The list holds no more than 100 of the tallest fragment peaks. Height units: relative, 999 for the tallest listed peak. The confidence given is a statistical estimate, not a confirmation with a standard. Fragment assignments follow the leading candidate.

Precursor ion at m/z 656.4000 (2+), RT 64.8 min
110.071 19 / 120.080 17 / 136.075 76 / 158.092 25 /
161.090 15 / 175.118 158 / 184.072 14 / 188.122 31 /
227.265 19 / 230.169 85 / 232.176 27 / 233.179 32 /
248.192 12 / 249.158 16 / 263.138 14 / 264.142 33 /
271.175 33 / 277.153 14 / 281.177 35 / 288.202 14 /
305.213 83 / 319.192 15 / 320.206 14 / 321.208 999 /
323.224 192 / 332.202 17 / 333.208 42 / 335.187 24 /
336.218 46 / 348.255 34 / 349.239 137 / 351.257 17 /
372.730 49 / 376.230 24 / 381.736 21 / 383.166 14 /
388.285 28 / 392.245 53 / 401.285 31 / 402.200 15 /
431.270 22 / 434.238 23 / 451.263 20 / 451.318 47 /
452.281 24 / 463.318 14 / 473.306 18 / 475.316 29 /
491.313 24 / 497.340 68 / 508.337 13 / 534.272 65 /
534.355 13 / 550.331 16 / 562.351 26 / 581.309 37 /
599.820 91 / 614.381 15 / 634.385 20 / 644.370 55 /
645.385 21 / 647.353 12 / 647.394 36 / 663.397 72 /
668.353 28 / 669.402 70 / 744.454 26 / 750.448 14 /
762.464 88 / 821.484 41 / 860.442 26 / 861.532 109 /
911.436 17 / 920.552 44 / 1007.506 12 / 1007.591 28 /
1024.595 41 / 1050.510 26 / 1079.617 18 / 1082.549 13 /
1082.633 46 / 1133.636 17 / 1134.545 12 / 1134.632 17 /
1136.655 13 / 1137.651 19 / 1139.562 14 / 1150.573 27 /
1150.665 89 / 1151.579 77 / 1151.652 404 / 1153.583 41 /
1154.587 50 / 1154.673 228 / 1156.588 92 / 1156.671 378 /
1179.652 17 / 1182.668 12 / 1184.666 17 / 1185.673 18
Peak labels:
175.118: y(1)+ +R
288.202: y(2)+ +L
451.263: y(3)+ +Y
550.331: y(4)+ +V
750.448: y(6)+ +TV
821.484: y(7)+ +A
920.552: y(8)+ +V
392.245: b(1)+ +(+304.21)-S
491.313: b(2)+ +V
562.351: b(3)+ +A
663.397: b(4)+ +T
762.464: b(5)+ +V
861.532: b(6)+ +V
1024.595: b(7)+ +Y
158.092: y(1)-NH3+
271.175: y(2)-NH3+
434.238: y(3)-NH3+
473.306: b(2)-H2O+
645.385: b(4)-H2O+
744.454: b(5)-H2O+
463.318: a(2)+
534.355: a(3)+
647.394: precursor-H2O++
136.075: Y immonium
305.213: tag ion
Assignment: (+304.21)-SVATVVYLR (99%)
Modifications: a TMTpro tag on the N-terminus; Chemical formula: C54[13C]7H103N13[15N]2O16; Error: -2.2 ppm; Matched intensity: 20%; Bond coverage: 8 of 8; Protein: Replication protein A 70 kDa DNA-binding subunit (RPA1, P27694); Organism: Homo sapiens; Precursor neutral mass: 1310.785 Da; Peptide ends: one end was not made by the enzyme; Order not fixed by the main ion series: none

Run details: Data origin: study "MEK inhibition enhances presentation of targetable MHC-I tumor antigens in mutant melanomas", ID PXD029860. This one is from Homo sapiens. Sample details: strain: SK-MEL-28; material: melanoma cells. Digestion of the proteins employed trypsin. Setup: Orbitrap Exploris 480, HCD.